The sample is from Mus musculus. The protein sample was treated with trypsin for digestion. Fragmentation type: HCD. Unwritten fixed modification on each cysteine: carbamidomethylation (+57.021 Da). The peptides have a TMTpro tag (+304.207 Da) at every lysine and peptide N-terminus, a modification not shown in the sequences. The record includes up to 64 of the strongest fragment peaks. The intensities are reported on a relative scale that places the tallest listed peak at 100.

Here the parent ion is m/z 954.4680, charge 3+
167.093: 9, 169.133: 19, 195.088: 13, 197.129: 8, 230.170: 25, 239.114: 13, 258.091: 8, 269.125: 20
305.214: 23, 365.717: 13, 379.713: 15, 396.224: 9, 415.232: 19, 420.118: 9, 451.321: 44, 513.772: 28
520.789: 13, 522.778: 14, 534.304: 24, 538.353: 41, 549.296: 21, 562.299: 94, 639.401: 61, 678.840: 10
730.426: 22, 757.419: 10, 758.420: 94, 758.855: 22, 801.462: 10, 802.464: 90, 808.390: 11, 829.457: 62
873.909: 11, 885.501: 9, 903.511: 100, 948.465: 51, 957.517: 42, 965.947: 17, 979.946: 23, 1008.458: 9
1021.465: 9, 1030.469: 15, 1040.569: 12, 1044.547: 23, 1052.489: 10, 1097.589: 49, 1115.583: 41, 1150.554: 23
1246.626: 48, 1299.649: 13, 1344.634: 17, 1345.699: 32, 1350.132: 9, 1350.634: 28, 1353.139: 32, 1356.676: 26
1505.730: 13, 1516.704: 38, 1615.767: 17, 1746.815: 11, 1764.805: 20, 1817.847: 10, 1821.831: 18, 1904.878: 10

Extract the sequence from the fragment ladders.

Precursor at m/z 954.4680 and 3+, hence neutral mass 2860.382 Da.

From the C-terminus, the y series, with water plus one proton (19.018) as its origin:
y1 451.321: +432.303 = K(+304.21)
y2 538.353: +87.032 = S
y3 639.401: +101.048 = T
y4 802.464: +163.063 = Y
y5 903.511: +101.047 = T
y6 1040.569: +137.058 = H
y7 1097.589: +57.020 = G
y9 1299.649: +202.060 = a gap that may be A + M, or D + S (this step gives no order)
y10 1356.676: +57.027 = G
y11 1516.704: +160.028 = C(+57.02)
y12 1615.767: +99.063 = V
y13 1746.815: +131.048 = M
y14 1817.847: +71.032 = A
y15 1904.878: +87.031 = S
Between the last y ion and the whole peptide (MH+): 956.51 = a gap, left open

b ions read from the N-terminal end; the starting point is a proton (1.007):
b2 562.299: +561.292 = a gap that may be C(+57.02) + P, or E + Q, after taking off the terminal +304.21 (this step gives no order)
b4 758.420: +196.121 = a gap that may be P + V (this step gives no order)
b5 829.457: +71.037 = A
b6 957.517: +128.060 = Q
b7 1044.547: +87.030 = S
b8 1115.583: +71.036 = A
b9 1246.626: +131.043 = M
b10 1345.699: +99.073 = V
b11 1505.730: +160.031 = C(+57.02)
b(n) 1764.805: +259.075 = a gap, left open
b(n) 1821.831: +57.026 = G

Combined: (561.292 Da)(196.121 Da)AQSAMVCG(202.060 Da)GHTYTSK. These steps give only the mass of each gap.

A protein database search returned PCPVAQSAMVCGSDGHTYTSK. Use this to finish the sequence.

561.292 = [TMTpro]-PC[Carbamidomethyl] (calculated 561.291)
196.121 = PV (calculated 196.121)
202.060 = SD (calculated 202.059)
Calculated mass 2860.380 Da; observed 2860.382 Da.

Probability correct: 99%
Peak assignments: int. GH-28 = 167.093, int. PV-28 = 169.133, int. GH = 195.088, int. PV = 197.129, int. HT = 239.114, int. CP = 258.091, cleaved tag = 305.214, int. PVAQ = 396.224, int. CGSD = 420.118, y1 = 451.321, y6^2+ = 520.789, a2 = 534.304, y2 = 538.353, y7^2+ = 549.296, b2 = 562.299, y3 = 639.401, y10^2+ = 678.840, a4 = 730.426, b4 = 758.420, y11^2+ = 758.855, a5 = 801.462, y4 = 802.464, y12^2+ = 808.390, b5 = 829.457, y13^2+ = 873.909, y5-18 = 885.501, y5 = 903.511, parent-18^3+ = 948.465, b6 = 957.517, b16^2+ = 979.946, y16-17^2+ = 1008.458, b17-18^2+ = 1021.465, b17^2+ = 1030.469, y6 = 1040.569, b7 = 1044.547, y17^2+ = 1052.489, y7 = 1097.589, b8 = 1115.583, y19^2+ = 1150.554, b9 = 1246.626, y9 = 1299.649, b10 = 1345.699, y10 = 1356.676, b11 = 1505.730, y11 = 1516.704, y12 = 1615.767, y13 = 1746.815, b14 = 1764.805, y14 = 1817.847, b15 = 1821.831, y15 = 1904.878